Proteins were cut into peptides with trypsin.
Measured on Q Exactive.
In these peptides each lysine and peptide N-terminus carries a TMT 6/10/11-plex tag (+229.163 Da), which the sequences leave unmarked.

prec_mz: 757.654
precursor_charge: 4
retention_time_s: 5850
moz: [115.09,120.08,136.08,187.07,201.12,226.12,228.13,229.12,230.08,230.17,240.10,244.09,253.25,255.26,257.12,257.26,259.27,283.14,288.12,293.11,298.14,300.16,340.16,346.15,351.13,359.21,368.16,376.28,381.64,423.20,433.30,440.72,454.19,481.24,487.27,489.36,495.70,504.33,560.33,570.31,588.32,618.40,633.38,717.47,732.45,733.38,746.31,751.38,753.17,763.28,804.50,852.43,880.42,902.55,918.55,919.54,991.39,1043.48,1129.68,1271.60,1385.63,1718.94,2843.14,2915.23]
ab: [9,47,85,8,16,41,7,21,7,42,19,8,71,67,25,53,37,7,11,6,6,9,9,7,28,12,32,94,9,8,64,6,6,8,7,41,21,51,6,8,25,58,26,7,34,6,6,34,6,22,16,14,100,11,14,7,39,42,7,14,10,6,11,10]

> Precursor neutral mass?
3026.587 Da; that is (m/z − 1.00728) times 4.

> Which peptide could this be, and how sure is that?
EAGTYEYLDNITGELVQGIVEAGK
Conf.: firm, 99%

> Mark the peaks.
- 136.08: Y immonium
- 187.07: internal GE
- 201.12: internal LD-CO
- 228.13: internal NI
- 229.12: internal LD
- 230.08: internal DN
- 230.17: cleaved tag
- 288.12: internal TGE
- 293.11: internal YE
- 300.16: internal GEL
- 359.21: b1
- 376.28: y1
- 433.30: y2
- 487.27: b3
- 504.33: y3
- 560.33: a4
- 570.31: b4-H2O
- 588.32: b4
- 633.38: y4
- 732.45: y5
- 733.38: b5-H2O
- 751.38: b5
- 852.43: a6
- 880.42: b6
- 902.55: y7
- 1043.48: b7
- 1129.68: y9
- 1271.60: b9
- 1385.63: b10

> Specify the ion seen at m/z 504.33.
You are looking at y3 at m/z 504.33, which corresponds to the last 3 residues (AGK), charge 1+.

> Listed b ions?
b1, b3, b4, b5, b6, b7, b9 and b10.